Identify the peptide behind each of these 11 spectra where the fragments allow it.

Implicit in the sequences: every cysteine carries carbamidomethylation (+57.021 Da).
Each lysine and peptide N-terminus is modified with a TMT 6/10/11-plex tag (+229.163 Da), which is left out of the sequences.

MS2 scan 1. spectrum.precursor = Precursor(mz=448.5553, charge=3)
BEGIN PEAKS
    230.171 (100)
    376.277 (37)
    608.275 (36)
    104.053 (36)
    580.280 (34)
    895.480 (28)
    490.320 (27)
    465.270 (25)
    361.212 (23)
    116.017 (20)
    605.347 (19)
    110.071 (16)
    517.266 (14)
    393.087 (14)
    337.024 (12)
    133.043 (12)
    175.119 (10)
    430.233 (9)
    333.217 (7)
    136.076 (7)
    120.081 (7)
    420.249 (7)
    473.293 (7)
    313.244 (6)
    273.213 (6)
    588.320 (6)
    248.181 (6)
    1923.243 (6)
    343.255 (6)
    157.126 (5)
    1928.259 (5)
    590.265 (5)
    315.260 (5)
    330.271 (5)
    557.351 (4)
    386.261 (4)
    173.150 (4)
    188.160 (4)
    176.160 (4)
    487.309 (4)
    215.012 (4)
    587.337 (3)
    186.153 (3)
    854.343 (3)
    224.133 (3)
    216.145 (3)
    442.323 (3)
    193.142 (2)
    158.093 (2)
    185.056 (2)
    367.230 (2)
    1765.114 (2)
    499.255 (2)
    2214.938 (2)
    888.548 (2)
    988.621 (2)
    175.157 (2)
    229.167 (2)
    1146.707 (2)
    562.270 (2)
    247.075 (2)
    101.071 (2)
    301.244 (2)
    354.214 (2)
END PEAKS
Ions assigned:
104.053: immonium M
133.043: immonium C(cam)
230.171: intact tag
333.217: a1
361.212: b1
376.277: y1
420.249: a2
430.233: b2-H2O
473.293: y2-NH3
490.320: y2
580.280: a3
587.337: y3-H2O
588.320: y3-NH3
590.265: b3-H2O
605.347: y3
608.275: b3
854.343: b5
Candidate peptides:
#1 MSCMDNK | very high, 99%
Backbone bonds with an ion: 5 of 6 | From protein: Filamin-A (FLNA, P21333) | Organism: Homo sapiens | Measured neutral mass: 1342.644 Da

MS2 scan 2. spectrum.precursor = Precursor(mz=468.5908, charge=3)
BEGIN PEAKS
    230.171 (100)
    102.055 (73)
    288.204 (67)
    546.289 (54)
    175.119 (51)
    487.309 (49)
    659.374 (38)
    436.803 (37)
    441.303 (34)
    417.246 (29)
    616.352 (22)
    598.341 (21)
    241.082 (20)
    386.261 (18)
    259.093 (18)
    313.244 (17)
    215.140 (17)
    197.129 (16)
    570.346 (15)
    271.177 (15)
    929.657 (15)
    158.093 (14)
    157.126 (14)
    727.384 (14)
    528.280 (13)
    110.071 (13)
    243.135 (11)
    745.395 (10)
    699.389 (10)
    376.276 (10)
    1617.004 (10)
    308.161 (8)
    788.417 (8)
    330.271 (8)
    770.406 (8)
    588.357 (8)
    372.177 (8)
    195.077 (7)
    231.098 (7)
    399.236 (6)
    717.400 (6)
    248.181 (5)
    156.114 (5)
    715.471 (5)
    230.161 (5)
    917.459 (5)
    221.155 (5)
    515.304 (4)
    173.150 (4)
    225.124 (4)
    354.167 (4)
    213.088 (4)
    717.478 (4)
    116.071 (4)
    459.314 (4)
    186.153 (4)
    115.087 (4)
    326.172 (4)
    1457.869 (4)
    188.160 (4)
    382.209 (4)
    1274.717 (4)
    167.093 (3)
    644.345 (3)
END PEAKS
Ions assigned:
102.055: immonium E
158.093: y1-NH3
175.119: y1
230.171: intact tag
354.167: EEI-H2O internal
372.177: EEI internal
399.236: y3-H2O
417.246: y3
459.314: a3
487.309: b3
528.280: y4-H2O
546.289: y4
588.357: a4
598.341: b4-H2O
616.352: b4
659.374: y5
717.400: a5
727.384: b5-H2O
745.395: b5
770.406: y6-H2O
788.417: y6
917.459: y7
Candidate peptides:
#1 GTVEEIEIER | very low, 35%
#2 GTVEEEIIER | very low, 20%
#3 GTVEEEIEIR | very low, 10%
The order of two neighbouring residues is in doubt.
Measured neutral mass: 1402.751 Da

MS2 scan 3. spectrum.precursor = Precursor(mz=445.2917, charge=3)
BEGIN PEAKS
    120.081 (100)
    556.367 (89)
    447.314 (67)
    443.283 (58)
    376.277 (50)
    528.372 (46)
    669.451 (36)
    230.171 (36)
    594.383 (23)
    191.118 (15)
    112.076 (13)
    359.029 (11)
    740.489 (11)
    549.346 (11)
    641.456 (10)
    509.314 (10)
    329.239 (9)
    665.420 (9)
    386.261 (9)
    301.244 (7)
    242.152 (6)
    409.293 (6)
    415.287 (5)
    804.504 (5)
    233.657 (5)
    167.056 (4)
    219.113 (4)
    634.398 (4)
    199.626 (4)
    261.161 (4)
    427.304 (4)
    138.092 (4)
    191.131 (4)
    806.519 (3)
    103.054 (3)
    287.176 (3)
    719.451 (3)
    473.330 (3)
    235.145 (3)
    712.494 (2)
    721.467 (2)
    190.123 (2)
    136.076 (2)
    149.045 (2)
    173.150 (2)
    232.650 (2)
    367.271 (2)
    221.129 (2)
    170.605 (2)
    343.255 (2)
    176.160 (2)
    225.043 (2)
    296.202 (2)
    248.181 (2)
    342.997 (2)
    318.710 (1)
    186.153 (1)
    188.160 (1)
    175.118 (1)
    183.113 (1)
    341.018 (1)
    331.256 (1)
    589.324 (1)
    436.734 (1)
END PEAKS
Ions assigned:
120.081: immonium F
191.118: AF-CO internal
219.113: AF internal
230.171: intact tag
301.244: a1
329.239: b1
376.277: y1
386.261: b2
415.287: a3
443.283: b3
447.314: y2
528.372: a4
556.367: b4
594.383: y3
641.456: a5
665.420: y4
669.451: b5
712.494: a6
740.489: b6
Candidate peptides:
#1 VGGLLAFAK | very high, 99%
Backbone bonds with an ion: 8 of 8 | From protein: DNA polymerase delta catalytic subunit (POLD1, P28340) | Organism: Homo sapiens | Measured neutral mass: 1332.853 Da

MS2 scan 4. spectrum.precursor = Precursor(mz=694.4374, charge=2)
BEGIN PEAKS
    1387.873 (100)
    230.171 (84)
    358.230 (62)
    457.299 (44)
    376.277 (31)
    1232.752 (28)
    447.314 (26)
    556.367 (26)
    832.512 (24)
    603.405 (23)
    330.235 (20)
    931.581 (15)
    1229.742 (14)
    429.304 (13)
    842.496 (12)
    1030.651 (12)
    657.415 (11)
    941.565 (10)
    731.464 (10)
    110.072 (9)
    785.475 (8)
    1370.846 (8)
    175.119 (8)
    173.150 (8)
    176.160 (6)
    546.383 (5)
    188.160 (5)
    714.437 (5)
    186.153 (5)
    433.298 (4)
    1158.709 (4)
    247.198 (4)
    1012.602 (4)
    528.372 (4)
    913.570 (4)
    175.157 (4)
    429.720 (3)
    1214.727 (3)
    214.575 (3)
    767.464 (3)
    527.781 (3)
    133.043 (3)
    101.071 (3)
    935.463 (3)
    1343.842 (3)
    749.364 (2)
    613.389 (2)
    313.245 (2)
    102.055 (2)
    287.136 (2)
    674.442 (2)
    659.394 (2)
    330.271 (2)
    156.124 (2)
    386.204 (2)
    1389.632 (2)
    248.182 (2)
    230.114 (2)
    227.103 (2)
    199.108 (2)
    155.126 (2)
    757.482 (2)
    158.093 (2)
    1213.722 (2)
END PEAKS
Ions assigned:
101.071: immonium Q
230.114: TQ internal
230.171: intact tag
287.136: TQG internal
330.235: a1
358.230: b1
376.277: y1
386.204: VTQG internal
429.304: a2
447.314: y2
457.299: b2
528.372: a3
546.383: y3
556.367: b3
603.405: y4
657.415: b4
714.437: y5-NH3
731.464: y5
757.482: a5
767.464: b5-H2O
785.475: b5
832.512: y6
842.496: b6
913.570: y7-H2O
931.581: y7
941.565: b7
1012.602: b8
1030.651: y8
1387.873: prec
Candidate peptides:
#1 QVVTQGVAK | very high, 99%
Backbone bonds with an ion: 8 of 8 | From protein: YEATS domain-containing protein 2 (YEATS2, Q9ULM3) | Organism: Homo sapiens | Measured neutral mass: 1386.860 Da

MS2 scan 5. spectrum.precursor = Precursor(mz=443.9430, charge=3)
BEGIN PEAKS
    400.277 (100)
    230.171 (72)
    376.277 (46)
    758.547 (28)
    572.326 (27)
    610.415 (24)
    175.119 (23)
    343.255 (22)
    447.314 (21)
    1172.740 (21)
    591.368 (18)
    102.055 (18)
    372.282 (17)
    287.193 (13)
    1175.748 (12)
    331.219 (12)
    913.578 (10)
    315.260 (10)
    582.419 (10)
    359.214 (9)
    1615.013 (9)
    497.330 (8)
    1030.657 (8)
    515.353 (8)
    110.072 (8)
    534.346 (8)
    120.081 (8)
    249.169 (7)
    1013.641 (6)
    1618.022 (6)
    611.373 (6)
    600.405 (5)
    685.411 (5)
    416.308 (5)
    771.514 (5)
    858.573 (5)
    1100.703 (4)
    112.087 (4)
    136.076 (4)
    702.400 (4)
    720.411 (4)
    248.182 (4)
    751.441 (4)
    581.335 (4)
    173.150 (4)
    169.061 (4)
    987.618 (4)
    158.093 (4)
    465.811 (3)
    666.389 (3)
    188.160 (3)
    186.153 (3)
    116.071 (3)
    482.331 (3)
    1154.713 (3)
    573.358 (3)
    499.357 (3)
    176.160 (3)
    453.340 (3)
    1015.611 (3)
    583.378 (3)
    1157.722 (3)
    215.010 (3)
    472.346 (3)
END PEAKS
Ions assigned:
102.055: immonium E
230.171: intact tag
287.193: b1
372.282: a2
376.277: y1
400.277: b2
447.314: y2
497.330: b3
534.346: y3
573.358: y4-H2O
582.419: a4
591.368: y4
610.415: b4
702.400: y5-H2O
720.411: y5
Candidate peptides:
#1 GLPLEGSAK | very high, 99%
Backbone bonds with an ion: 8 of 8 | From protein: Retinoblastoma-binding protein 5 (RBBP5, Q15291) | Organism: Homo sapiens | Measured neutral mass: 1328.807 Da

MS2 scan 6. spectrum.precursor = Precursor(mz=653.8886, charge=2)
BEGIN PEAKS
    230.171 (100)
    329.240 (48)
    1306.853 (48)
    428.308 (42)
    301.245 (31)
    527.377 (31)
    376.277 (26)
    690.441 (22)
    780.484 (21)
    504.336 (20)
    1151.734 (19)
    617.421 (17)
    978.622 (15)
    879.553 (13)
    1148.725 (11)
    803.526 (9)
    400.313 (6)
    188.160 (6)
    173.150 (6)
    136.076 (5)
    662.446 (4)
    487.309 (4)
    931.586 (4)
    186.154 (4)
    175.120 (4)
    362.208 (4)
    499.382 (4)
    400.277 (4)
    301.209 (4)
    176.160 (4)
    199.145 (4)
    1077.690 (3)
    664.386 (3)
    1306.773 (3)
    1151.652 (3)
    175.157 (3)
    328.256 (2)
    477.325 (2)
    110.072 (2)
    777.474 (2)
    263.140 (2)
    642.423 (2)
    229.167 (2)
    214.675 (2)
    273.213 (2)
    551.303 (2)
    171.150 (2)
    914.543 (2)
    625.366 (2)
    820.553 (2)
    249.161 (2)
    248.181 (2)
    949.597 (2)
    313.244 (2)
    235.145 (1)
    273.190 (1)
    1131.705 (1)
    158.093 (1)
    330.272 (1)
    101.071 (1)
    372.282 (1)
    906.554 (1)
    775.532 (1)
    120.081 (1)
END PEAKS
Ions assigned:
136.076: immonium Y
158.093: y1-NH3
175.120: y1
230.171: intact tag
551.303: b3
664.386: b4
777.474: b5
914.543: y9
1306.773: prec
Candidate peptides:
#1 YSALLAGNLR | high, 90%
Backbone bonds with an ion: 5 of 9 | From protein: Long-chain fatty acid transport protein 3 (SLC27A3, Q5K4L6) | Organism: Homo sapiens | Measured neutral mass: 1305.763 Da

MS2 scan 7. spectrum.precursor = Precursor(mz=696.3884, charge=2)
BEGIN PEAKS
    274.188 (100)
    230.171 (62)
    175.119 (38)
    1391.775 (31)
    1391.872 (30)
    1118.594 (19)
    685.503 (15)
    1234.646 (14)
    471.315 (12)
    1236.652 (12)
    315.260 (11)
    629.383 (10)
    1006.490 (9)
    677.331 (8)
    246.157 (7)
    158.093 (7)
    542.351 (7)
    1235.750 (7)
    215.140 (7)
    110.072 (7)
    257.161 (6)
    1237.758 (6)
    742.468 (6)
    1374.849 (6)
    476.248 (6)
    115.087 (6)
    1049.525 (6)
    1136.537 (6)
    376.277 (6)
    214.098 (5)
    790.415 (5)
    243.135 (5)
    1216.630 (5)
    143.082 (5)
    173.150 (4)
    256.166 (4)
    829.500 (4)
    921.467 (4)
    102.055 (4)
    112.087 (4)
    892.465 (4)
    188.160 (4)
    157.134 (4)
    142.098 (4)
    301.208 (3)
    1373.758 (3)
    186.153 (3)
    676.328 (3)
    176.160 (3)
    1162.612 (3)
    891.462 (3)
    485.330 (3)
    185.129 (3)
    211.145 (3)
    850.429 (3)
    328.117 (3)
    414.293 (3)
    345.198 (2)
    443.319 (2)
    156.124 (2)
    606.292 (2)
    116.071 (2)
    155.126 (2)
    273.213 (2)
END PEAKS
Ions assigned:
112.087: immonium R-NH3
158.093: y1-NH3
175.119: y1
230.171: intact tag
257.161: y2-NH3
274.188: y2
315.260: a1
443.319: a2
471.315: b2
476.248: y4
542.351: b3
629.383: b4
742.468: b5
829.500: b6
850.429: y8
921.467: y9
1049.525: y10
1118.594: b9
1391.775: prec
Candidate peptides:
#1 LQASLSSSDVR | very high, 99%
Backbone bonds with an ion: 9 of 10 | From protein: Protein Shroom2 (SHROOM2, Q13796) | Organism: Homo sapiens | Measured neutral mass: 1390.762 Da

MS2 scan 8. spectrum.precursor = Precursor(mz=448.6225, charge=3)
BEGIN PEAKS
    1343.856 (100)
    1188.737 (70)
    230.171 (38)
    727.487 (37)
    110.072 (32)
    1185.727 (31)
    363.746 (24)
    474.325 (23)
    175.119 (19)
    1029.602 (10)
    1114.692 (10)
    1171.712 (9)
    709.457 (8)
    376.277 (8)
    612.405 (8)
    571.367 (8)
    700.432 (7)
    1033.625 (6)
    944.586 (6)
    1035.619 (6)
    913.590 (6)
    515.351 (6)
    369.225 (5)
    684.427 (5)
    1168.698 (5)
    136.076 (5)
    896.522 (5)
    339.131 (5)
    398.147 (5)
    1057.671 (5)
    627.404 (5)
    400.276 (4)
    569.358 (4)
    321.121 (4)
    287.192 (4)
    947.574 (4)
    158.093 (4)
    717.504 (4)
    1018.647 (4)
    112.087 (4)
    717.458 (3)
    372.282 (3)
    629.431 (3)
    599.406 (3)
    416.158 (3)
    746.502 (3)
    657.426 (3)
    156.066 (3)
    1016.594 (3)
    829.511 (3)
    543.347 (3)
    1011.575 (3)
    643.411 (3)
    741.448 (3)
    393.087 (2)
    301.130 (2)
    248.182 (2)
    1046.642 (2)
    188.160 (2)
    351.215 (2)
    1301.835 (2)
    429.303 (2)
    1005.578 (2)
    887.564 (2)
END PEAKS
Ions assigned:
112.087: immonium R-NH3
230.171: intact tag
287.192: b1
372.282: a2
376.277: y1
400.276: b2
429.303: a3
515.351: y2-NH3
643.411: y4-NH3
684.427: b5
887.564: y6
944.586: y7
1057.671: y8
1343.856: prec
Candidate peptides:
#1 GLGVQAGRK | high, 90%
Backbone bonds with an ion: 5 of 8 | From protein: Melanoma-associated antigen E1 (MAGEE1, Q9HCI5) | Organism: Homo sapiens | Measured neutral mass: 1342.846 Da

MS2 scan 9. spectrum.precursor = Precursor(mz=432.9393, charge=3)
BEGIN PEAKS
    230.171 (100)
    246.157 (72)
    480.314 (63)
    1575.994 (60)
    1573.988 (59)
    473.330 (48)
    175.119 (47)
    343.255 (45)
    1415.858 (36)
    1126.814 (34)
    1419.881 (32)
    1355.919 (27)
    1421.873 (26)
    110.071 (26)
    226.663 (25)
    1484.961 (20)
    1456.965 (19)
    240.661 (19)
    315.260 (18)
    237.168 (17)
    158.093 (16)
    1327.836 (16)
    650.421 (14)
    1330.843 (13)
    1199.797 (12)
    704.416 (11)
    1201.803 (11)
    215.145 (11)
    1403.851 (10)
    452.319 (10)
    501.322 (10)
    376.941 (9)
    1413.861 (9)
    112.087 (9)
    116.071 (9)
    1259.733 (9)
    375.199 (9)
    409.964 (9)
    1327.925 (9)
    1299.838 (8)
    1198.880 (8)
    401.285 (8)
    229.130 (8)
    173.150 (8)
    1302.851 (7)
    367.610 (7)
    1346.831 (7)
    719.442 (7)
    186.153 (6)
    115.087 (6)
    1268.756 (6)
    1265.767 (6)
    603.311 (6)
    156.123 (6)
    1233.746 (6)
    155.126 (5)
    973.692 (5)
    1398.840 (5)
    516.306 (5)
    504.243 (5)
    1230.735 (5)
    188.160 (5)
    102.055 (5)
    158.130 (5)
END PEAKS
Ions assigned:
110.071: immonium H
230.171: intact tag
237.168: y2^2+
240.661: b2^2+
315.260: a1
343.255: b1
452.319: a2
473.330: y2
480.314: b2
650.421: b4
704.416: y5
719.442: b5-H2O
Candidate peptides:
#1 IHLGSSPK | very high, 98%
Backbone bonds with an ion: 5 of 7 | From protein: Kinetochore-associated protein DSN1 homolog (DSN1, Q9H410) | Organism: Homo sapiens | Measured neutral mass: 1295.796 Da

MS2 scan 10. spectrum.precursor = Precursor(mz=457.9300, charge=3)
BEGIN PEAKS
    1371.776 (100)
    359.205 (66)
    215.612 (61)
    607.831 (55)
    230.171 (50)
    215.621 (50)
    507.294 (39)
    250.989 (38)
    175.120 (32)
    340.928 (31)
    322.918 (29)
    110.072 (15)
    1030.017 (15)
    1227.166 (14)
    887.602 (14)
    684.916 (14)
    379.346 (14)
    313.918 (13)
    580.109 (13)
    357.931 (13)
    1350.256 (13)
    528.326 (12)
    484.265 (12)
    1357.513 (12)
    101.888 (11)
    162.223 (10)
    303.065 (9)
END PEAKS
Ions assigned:
110.072: immonium H
175.120: y1
230.171: intact tag
359.205: y3
507.294: b5^2+
1371.776: prec
Candidate peptides:
#1 SSHKDSPR | high, 85%
Backbone bonds with an ion: 2 of 7 | From protein: U2 snRNP-associated SURP motif-containing protein (U2SURP, O15042) | Organism: Homo sapiens | Measured neutral mass: 1370.768 Da

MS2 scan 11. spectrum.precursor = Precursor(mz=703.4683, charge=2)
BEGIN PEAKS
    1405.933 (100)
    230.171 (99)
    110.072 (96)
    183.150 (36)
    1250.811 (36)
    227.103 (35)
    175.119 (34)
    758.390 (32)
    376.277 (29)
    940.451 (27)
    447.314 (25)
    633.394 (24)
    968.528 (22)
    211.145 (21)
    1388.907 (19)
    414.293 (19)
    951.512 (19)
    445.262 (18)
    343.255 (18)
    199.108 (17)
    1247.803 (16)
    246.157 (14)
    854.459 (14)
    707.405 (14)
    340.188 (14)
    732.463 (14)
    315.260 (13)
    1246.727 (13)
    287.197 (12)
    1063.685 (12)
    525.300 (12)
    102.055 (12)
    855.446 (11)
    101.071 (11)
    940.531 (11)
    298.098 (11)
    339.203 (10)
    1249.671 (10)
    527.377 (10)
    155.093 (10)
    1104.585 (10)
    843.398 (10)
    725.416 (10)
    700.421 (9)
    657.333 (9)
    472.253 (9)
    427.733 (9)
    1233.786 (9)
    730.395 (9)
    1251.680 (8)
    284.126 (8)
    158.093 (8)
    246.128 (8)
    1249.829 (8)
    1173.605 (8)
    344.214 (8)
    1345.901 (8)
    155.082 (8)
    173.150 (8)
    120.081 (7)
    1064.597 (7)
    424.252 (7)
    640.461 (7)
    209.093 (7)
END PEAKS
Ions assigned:
158.093: y1-NH3
175.119: y1
230.171: intact tag
315.260: a1
343.255: b1
414.293: b2
527.377: b3
640.461: b4
1063.685: y7
1405.933: prec
Candidate peptides:
#1 LAILYAKR | high, 90%
Backbone bonds with an ion: 5 of 7 | Measured neutral mass: 1404.922 Da

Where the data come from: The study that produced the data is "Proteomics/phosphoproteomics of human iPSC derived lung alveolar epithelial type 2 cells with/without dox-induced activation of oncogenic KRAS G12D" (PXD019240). Material from Homo sapiens was analysed. Proteolytic enzyme: trypsin. Data were collected on Q Exactive HF-X. Fragments with a clear isotope pattern were recalculated as singly charged ions.